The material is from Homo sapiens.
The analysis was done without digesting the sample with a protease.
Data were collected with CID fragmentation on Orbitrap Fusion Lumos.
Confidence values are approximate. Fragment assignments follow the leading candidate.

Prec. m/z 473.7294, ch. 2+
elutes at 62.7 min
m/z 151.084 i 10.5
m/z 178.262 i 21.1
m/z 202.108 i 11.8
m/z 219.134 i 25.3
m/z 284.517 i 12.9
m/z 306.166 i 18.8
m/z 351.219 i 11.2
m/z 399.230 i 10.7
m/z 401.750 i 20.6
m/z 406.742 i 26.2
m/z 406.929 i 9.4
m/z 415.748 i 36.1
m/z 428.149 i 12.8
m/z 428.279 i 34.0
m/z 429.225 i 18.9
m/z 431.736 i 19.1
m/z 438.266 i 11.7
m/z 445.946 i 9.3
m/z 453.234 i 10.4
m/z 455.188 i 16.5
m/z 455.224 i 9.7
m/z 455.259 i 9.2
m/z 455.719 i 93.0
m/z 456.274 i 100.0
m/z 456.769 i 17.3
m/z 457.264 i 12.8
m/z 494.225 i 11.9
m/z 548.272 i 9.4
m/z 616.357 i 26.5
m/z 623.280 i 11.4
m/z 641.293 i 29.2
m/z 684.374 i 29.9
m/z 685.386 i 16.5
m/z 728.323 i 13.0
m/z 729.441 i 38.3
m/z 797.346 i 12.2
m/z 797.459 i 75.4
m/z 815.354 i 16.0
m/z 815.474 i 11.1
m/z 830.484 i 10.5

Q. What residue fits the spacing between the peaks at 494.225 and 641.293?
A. Peak-to-peak difference 147.068; matches phenylalanine (F), residue mass 147.068.

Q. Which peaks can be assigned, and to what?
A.
ion	m/z
y2	219.134
y3	306.166
y4	453.234
b4	494.225
b5	641.293
b6	728.323
b7	815.354
b5-H2O	623.280
b7-H2O	797.346

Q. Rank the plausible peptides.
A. TQYTFSSI
Conf.: confident

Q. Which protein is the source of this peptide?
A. FACT complex subunit SSRP1 (SSRP1, Q08945), residues 399 to 406.

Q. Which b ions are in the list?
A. b4, b5, b6 and b7.

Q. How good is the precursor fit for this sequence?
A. Calculation gives m/z 473.7295, hence an error of -0.1 ppm.

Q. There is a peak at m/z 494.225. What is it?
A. m/z 494.225 is identified as b4, representing the first 4 residues (TQYT), charge 1+.